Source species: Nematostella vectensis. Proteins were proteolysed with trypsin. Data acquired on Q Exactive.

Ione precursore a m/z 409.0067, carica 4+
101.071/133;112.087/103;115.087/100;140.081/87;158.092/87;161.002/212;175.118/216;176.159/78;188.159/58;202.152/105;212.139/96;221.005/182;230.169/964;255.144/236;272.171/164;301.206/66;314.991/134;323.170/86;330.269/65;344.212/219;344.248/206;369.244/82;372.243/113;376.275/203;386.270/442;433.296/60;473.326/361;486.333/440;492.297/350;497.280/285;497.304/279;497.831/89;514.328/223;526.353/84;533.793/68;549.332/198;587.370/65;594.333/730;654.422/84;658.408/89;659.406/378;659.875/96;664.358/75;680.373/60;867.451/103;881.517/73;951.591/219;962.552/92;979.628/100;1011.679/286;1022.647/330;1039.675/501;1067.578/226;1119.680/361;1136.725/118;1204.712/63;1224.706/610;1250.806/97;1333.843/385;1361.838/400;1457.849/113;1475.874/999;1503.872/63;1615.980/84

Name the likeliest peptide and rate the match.
[TMT6plex]-RQPAK[TMT6plex]PPQPR
Match confidence: almost certain, 99%

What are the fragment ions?
tag ion = 230.169, y_5 = 594.333, b_5 = 1039.675, b_1 = 386.270, a_2 = 486.333, b_8 = 1361.838, a_8 = 1333.843, y_8 = 1119.680, a_5 = 1011.679, y_4 = 497.280, b_2-NH3 = 497.304, y_2-NH3 = 255.144, b_2 = 514.328, y_6 = 951.591, y_1 = 175.118, y_2 = 272.171, imm(Q) = 101.071, b_6 = 1136.725, imm(R-NH3) = 112.087, y_1-NH3 = 158.092, PPQ internal = 323.170, PAK[TMT6plex] internal = 526.353

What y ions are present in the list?
y1, y2, y4, y5, y6 and y8.

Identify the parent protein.
LIM domain-binding protein 3 (ldb3, I2G9D3), residues 399 to 408.